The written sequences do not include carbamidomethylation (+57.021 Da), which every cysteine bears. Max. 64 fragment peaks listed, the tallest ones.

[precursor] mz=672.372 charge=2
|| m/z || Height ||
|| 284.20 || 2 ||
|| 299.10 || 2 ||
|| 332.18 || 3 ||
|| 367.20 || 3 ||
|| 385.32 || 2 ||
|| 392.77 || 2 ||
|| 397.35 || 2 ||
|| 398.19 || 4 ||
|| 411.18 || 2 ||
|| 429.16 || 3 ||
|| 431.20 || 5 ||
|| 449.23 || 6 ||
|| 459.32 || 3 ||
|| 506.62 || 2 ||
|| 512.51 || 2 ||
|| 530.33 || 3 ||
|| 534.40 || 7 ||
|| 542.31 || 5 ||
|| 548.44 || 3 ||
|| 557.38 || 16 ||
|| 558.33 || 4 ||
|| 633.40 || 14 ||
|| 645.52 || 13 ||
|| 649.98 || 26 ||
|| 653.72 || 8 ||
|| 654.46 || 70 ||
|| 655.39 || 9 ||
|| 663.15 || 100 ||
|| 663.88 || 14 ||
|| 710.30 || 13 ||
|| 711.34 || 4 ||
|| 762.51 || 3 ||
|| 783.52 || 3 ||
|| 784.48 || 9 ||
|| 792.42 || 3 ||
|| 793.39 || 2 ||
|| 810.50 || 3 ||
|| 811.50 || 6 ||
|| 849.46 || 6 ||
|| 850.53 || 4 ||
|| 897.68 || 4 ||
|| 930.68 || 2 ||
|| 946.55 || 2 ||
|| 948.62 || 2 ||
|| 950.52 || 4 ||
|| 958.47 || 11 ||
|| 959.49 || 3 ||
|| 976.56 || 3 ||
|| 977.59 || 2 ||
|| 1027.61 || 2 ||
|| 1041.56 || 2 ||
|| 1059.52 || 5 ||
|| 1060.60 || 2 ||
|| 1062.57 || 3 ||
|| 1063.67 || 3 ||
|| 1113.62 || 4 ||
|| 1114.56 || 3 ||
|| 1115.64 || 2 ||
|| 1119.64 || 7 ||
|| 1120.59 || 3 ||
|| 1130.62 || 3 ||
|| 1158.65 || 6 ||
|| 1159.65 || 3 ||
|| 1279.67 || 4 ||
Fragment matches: 299.10: y2, 398.19: y3, 534.40: y4, 784.48: y6, 897.68: y7, 1113.62: y9, 557.38: y9++, 332.18: b3, 810.50: b7, 946.55: b8, 654.46: y5-NH3, 429.16: b4-H2O, 542.31: b5-H2O, 792.42: b7-H2O, 1027.61: b9-H2O, 663.15: p-H2O++, 1114.56: y9 isotope
Best hit: ETTDLLHK(+8)VNR(+10) (confidence 0.99)
Modified residues: a heavy SILAC label on K8 and a heavy SILAC label on R11; Monoisotopic mass: 1342.7324 Da; Matched intensity: 51%; Cleavages seen: 7 of 10; Protein match: UPF0478 protein SAV1739 (SAV1739, Q99TC5); Location: 54-64; Species: Staphylococcus aureus

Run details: This one is from Staphylococcus aureus subsp. aureus str. Newman. Sample details: strain: Newman; material: cells; medium: chemically defined medium without methionine; treatment: methionine addition after methionine deprivation; dose: 10 mM methionine. Cleavage enzyme: trypsin. Fragments were measured at unit resolution, so match them within 0.5 m/z.